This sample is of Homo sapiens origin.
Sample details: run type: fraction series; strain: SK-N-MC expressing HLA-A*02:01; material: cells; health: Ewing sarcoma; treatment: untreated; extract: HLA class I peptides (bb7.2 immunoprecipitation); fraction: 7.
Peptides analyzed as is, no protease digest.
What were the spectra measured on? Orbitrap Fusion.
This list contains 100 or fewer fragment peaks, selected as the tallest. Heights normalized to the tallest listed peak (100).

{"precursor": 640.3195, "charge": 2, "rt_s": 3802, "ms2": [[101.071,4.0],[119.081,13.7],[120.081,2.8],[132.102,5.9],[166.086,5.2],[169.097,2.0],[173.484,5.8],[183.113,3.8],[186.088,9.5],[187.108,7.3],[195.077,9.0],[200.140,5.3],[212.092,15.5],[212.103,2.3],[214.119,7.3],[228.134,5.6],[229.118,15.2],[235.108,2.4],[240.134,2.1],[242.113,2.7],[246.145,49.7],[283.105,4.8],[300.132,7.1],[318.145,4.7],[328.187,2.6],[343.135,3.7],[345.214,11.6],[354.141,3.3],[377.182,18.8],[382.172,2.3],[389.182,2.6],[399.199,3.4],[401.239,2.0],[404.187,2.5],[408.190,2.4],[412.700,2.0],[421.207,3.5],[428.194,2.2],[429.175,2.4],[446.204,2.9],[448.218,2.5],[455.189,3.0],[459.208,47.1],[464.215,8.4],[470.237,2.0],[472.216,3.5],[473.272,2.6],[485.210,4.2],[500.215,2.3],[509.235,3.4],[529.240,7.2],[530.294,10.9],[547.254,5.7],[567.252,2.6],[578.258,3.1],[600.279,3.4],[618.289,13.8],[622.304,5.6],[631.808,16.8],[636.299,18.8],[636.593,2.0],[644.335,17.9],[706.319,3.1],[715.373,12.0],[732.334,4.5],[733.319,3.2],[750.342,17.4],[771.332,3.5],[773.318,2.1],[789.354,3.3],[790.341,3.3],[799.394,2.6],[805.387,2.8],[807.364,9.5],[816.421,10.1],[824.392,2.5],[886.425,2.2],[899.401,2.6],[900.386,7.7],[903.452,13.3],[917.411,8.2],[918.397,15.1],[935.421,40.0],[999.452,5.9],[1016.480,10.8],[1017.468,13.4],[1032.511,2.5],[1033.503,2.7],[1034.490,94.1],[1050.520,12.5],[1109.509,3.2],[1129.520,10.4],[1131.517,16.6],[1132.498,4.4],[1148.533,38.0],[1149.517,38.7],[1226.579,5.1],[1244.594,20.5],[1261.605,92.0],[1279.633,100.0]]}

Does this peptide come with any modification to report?
None.

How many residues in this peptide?
It has 12 residues.

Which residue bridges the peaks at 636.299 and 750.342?
The two peaks differ by 114.043; this matches asparagine (N), residue mass 114.043.

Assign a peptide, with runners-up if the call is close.
TQFSTANGQVNL [very strong, 99%]

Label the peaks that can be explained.
101.07 Imm-Q, 120.08 Imm-F, 132.10 y1, 186.09 internal AN, 212.10 b2-H2O, 214.12 internal VN, 228.13 y2-H2O, 229.12 y2-NH3, 235.11 internal FS, 246.15 y2, 300.13 internal NGQ, 328.19 y3-NH3, 345.21 y3, 377.18 b3, 399.20 internal NGQV, 446.20 b4-H2O, 464.22 b4, 473.27 y4, 530.29 y5, 547.25 b5-H2O, 618.29 b6-H2O, 631.81 precursor-NH3^2+, 636.30 b6, 644.34 y6, 715.37 y7, 732.33 b7-H2O, 733.32 b7-NH3, 750.34 b7, 789.35 b8-H2O, 790.34 b8-NH3, 799.39 y8-NH3, 807.36 b8, 816.42 y8, 886.43 y9-NH3, 903.45 y9, 917.41 b9-H2O, 918.40 b9-NH3, 935.42 b9, 1016.48 b10-H2O, 1017.47 b10-NH3, 1032.51 y10-H2O, 1033.50 y10-NH3, 1034.49 b10, 1050.52 y10, 1131.52 b11-NH3, 1148.53 b11, 1279.63 precursor

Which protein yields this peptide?
Zinc finger protein 148 (ZNF148, Q9UQR1), residues 746 to 757.